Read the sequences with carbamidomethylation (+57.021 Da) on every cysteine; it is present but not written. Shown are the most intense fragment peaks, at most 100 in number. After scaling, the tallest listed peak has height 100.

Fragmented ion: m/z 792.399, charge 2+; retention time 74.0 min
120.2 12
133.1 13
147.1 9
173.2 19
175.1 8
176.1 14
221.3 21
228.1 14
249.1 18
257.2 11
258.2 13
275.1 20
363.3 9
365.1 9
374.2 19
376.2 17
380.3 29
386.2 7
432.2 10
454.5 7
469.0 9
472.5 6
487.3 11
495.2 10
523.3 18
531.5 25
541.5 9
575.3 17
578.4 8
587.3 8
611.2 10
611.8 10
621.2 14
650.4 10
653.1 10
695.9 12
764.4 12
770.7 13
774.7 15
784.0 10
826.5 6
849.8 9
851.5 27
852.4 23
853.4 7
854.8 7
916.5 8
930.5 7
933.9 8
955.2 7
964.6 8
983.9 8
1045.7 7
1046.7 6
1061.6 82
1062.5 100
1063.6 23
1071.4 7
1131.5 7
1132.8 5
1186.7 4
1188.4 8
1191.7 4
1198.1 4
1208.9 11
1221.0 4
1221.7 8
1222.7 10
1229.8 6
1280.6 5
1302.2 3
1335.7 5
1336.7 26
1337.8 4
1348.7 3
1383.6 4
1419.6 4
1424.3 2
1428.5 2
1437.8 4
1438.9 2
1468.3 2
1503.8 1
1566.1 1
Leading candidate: FTGGCPISNYIVQK
Confidence: 0.99
Runners-up: none
Mods: only the fixed ones
Elemental formula: C71H110N18O21S
Calculated monoisotopic mass: 1582.7814 Da
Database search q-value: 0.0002
Protein: Titin isoform X1 (ttn.1, A0AC58GHJ4)
Protein's organism: Danio rerio
Neutral mass: 1582.783 Da
Stretches of unproven order: F1-T2
Peak identities: 147.1 = y1, 275.1 = y2, 374.2 = y3, 487.3 = y4, 650.4 = y5, 764.4 = y6, 851.5 = y7, 964.6 = y8, 1061.6 = y9, 531.5 = y9^2+, 1221.7 = y10, 611.8 = y10^2+, 1335.7 = y12, 249.1 = b2, 523.3 = b5, 1437.8 = b13, 257.2 = y2-H2O, 258.2 = y2-NH3, 916.5 = b9-H2O, 495.2 = a5, 1438.9 = b13 M+1

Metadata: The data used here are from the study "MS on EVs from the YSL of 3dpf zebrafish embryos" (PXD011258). Sample from Danio rerio. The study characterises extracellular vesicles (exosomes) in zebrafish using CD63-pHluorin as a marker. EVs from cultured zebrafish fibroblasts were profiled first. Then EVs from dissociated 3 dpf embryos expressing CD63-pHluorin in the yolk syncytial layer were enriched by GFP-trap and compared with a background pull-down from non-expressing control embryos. Experimental condition: material: extracellular vesicles. The peptides come from proteins digested with trypsin. The fragmentation method was HCD, and the measurements were made on LTQ Orbitrap. Fragment m/z values are accurate only to about 0.5.